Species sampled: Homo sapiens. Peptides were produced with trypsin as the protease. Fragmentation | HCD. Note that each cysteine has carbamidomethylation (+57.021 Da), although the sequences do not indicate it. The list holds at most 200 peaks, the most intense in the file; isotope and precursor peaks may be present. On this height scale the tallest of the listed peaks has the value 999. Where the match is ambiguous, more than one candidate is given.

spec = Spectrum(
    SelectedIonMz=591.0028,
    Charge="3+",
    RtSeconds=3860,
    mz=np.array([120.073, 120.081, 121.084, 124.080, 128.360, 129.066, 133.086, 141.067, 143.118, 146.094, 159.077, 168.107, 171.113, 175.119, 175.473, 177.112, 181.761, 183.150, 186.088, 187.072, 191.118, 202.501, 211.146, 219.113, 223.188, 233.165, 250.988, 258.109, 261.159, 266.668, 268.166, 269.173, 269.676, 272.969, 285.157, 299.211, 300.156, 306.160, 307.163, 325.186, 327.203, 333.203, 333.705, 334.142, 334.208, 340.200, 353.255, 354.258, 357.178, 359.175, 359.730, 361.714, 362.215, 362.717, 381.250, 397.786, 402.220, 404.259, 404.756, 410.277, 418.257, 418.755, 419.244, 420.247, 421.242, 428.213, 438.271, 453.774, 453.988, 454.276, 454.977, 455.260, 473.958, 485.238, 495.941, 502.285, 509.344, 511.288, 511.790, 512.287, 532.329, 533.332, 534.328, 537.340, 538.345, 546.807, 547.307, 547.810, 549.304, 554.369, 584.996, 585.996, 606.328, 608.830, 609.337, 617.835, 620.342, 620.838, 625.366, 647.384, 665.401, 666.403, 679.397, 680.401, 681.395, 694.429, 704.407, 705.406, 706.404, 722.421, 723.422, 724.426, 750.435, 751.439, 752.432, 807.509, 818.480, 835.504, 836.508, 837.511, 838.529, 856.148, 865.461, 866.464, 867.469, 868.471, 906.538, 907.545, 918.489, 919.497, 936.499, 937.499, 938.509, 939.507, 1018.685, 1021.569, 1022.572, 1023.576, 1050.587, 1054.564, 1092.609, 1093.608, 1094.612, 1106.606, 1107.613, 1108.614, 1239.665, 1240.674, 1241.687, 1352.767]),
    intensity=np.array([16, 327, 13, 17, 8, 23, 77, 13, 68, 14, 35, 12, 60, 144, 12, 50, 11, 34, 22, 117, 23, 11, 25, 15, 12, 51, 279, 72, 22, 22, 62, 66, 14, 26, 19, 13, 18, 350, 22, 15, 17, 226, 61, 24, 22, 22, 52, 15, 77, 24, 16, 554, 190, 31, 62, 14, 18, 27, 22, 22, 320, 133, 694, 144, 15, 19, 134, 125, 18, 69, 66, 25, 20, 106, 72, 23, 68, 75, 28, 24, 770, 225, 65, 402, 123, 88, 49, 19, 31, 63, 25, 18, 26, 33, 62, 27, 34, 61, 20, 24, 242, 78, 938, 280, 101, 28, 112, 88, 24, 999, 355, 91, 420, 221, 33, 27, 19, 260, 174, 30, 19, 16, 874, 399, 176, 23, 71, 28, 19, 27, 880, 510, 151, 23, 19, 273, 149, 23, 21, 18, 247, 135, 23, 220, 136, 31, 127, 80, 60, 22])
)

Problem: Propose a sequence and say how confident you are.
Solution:
  PIGIGVQGLADAFILMR (firm)

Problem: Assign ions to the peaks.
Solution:
120.081  imm F
121.084  imm F isotope
143.118  internal IG-CO
159.077  internal AD-CO
171.113  internal IG
175.119  y1
183.150  a2
186.088  internal QG
187.072  internal AD
191.118  internal AF-CO
211.146  b2
219.113  internal AF
233.165  internal FI-CO
258.109  internal ADA
261.159  internal FI
266.668  y4 2+
268.166  b3
285.157  internal GVQ
300.156  internal LAD
306.160  y2
307.163  y2 isotope
327.203  internal GIGV
334.142  internal DAF
340.200  y5 2+
353.255  a4
354.258  a4 isotope
357.178  internal GLAD
381.250  b4
402.220  y3-NH3
410.277  a5
419.244  y3
420.247  y3 isotope
438.271  b5
509.344  a6
532.329  y4
533.332  y4 isotope
537.340  b6
538.345  b6 isotope
584.996  prec-H2O 3+
608.830  y11-H2O 2+
617.835  y11 2+
647.384  b7-H2O
665.401  b7
666.403  b7 isotope
679.397  y5
680.401  y5 isotope
694.429  a8
704.407  b8-H2O
705.406  b8-H2O isotope
706.404  b8-H2O 2nd isotope
722.421  b8
723.422  b8 isotope
724.426  b8 2nd isotope
750.435  y6
751.439  y6 isotope
807.509  a9
818.480  b9-NH3
835.504  b9
836.508  b9 isotope
837.511  b9 2nd isotope
865.461  y7
866.464  y7 isotope
867.469  y7 2nd isotope
868.471  y7 3rd isotope
906.538  b10
907.545  b10 isotope
918.489  y8-H2O
936.499  y8
937.499  y8 isotope
938.509  y8 2nd isotope
939.507  y8 3rd isotope
1021.569  b11
1022.572  b11 isotope
1023.576  b11 2nd isotope
1092.609  b12
1093.608  b12 isotope
1094.612  b12 2nd isotope
1106.606  y10
1107.613  y10 isotope
1108.614  y10 2nd isotope
1239.665  b13
1240.674  b13 isotope
1241.687  b13 2nd isotope
1352.767  b14

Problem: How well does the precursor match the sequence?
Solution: By calculation the m/z is 591.0027, which means an error of +0.2 ppm.

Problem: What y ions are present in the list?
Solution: y1, y2, y3, y4, y5, y6, y7, y8, y10 and y11.

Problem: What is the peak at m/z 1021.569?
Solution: The signal at m/z 1021.569 corresponds to b11, namely the first 11 residues (PIGIGVQGLAD), charge 1+.